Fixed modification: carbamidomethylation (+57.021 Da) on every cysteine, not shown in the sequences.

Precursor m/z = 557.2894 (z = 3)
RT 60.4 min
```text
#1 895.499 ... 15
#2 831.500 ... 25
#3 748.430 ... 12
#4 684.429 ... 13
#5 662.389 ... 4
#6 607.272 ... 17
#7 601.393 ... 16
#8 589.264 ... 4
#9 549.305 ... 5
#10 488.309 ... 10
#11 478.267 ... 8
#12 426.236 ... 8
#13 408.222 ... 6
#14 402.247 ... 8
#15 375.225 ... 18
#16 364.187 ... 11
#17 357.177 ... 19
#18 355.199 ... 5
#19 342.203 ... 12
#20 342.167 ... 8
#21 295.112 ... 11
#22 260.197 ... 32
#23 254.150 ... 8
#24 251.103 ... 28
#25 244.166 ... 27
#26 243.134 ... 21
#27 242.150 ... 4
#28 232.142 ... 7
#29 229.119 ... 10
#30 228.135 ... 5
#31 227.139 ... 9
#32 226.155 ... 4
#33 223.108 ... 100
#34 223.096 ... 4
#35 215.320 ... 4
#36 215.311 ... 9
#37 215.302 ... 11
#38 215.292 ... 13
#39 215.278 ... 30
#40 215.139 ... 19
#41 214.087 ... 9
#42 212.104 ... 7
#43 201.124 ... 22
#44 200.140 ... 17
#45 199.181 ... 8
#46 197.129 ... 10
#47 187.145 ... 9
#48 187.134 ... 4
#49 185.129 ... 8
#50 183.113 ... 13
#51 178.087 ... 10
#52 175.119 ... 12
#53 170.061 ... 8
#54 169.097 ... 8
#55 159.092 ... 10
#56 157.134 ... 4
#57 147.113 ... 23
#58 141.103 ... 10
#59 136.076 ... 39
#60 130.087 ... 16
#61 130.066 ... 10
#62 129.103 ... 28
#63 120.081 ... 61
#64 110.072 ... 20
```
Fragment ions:
120.081 immonium F
129.103 y1-H2O
130.087 y1-NH3
136.076 immonium Y
141.103 internal-PA-CO
147.113 y1
169.097 internal-PA
201.124 internal-LD-CO
212.104 internal-NP
215.139 internal-LE-CO
223.108 a2
229.119 internal-LD
243.134 internal-LE
251.103 b2
260.197 y2
295.112 internal-FM(+15.99)
342.203 internal-LLD
357.177 internal-LEN
364.187 b3
375.225 y3
488.309 y4
589.264 b5-H2O
601.393 y5
607.272 b5
684.429 y6-CH4SO
748.430 y6
831.500 y7-CH4SO
895.499 y7
Leading candidate: SYLENPAFM(+15.99)LLDLK
Assignment confidence: very strong, 99%
PTMs: oxidation on M9 | Elemental formula: C77H120N16O23S | Calculated mass: 1668.8433 Da | Mass error: +1.8 ppm | Matched intensity: 64% | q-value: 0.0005 | Source protein: Lipoamide acyltransferase component of branched-chain alpha-keto acid dehydrogenase complex, mitochondrial (DBT, P11182) | Residues: 469-482 | Species: Homo sapiens | Measured neutral mass: 1668.846 Da

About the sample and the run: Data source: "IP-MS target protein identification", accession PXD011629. Digestion of the proteins employed trypsin. Precursor fragmentation: HCD.